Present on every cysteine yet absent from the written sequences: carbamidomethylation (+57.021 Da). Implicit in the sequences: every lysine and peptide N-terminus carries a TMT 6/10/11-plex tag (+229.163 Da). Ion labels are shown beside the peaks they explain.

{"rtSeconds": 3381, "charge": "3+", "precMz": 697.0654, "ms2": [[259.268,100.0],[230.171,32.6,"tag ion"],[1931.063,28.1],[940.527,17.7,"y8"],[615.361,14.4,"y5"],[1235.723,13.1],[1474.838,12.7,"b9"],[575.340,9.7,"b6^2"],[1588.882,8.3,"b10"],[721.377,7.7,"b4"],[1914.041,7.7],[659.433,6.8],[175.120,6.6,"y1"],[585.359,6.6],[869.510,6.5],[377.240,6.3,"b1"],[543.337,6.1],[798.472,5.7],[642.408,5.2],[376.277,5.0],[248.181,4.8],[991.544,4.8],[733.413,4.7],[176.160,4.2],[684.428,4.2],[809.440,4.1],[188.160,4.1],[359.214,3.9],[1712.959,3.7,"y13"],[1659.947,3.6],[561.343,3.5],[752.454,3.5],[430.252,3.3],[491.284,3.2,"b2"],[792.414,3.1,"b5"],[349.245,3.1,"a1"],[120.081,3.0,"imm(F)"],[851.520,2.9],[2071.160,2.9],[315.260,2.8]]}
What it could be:
* FNTEAKPLDNVNIR 99%
PTMs: only the fixed ones
Chemical formula: C87[13C]8H155N23[15N]2O27
Calculated mass: 2088.1733 Da
Error: +0.5 ppm
Matched intensity: 35%
Bond coverage: 8 of 13
From protein: Oligopeptide-binding protein OppA (oppA, P24141)
Protein positions: 305-318
Organism: Bacillus subtilis

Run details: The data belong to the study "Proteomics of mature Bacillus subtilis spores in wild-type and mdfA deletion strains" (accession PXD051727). The sample was prepared from Bacillus subtilis PY79. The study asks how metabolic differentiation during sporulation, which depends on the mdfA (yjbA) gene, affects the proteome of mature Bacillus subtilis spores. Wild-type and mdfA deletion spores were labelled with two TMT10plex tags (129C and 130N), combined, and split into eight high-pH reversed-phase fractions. Experimental condition: strain: PY79; material: mature spores; extract: high pH reversed-phase peptide fraction; fraction: 5. The proteins had been digested by trypsin. The mass spectrometer used for acquisition was Orbitrap Fusion.